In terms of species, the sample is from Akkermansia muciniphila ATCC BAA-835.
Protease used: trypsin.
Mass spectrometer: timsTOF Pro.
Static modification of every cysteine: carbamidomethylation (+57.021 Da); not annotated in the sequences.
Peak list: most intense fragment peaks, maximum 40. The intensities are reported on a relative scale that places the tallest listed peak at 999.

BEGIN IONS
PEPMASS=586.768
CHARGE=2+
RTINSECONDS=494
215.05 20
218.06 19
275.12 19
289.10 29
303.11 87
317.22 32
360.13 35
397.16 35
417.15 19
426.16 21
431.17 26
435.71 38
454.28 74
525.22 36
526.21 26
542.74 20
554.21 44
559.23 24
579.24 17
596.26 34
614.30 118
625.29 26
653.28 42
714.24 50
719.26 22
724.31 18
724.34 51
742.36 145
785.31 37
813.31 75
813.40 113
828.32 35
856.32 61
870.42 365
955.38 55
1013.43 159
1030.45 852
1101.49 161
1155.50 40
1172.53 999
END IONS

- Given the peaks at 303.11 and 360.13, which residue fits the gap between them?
  The difference is 57.02, which corresponds to glycine (G), residue mass 57.02.

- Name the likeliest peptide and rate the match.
  AACGAQCHVAK (almost certain, 99%)

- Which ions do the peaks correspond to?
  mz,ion
317.22,y3
454.28,y4
614.30,y5
742.36,y6
813.40,y7
870.42,y8
435.71,y8(2+)
1030.45,y9
1101.49,y10
303.11,b3
360.13,b4
431.17,b5
559.23,b6
719.26,b7
856.32,b8
955.38,b9
1013.43,y9-NH3
542.74,y10-NH3(2+)
275.12,a3
828.32,a8
1172.53,parent
218.06,CG internal
289.10,QC internal
397.16,CHV internal
417.15,CGAQ internal
426.16,QCH internal

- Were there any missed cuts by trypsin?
  There are none.

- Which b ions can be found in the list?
  b3, b4, b5, b6, b7, b8 and b9.

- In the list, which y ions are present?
  y3, y4, y5, y6, y7, y8, y9 and y10.